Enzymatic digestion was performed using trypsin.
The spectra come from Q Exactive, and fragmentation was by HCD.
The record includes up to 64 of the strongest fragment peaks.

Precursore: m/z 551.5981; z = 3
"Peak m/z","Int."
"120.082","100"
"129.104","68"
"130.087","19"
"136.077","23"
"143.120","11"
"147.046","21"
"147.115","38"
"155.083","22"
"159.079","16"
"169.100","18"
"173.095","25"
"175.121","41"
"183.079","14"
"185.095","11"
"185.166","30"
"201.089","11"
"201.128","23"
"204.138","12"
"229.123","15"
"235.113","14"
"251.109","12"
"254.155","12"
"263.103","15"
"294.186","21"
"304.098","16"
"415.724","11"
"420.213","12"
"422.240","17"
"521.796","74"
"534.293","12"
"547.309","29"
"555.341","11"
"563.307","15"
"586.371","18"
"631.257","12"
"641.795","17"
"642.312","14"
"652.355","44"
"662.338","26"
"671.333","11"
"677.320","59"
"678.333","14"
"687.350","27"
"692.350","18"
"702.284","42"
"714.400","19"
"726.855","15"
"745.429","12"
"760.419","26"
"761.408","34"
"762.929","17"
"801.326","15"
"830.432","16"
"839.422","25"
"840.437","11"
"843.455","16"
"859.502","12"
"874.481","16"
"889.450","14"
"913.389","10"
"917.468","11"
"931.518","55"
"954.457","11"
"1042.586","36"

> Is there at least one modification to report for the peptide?
No modification to report.

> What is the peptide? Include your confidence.
EAVADREDDPNFFK (near certain)

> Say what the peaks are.
120.082: F immonium; 129.104: y1-H2O; 130.087: y1-NH3; 147.115: y1; 173.095: a2; 183.079: b2-H2O; 201.089: b2; 294.186: y2; 641.795: y10(2+); 652.355: y5; 677.320: y11(2+); 726.855: y12(2+)

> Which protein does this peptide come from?
Glutamate dehydrogenase 1, mitochondrial (GLUD1, P00367), residues 55 to 68.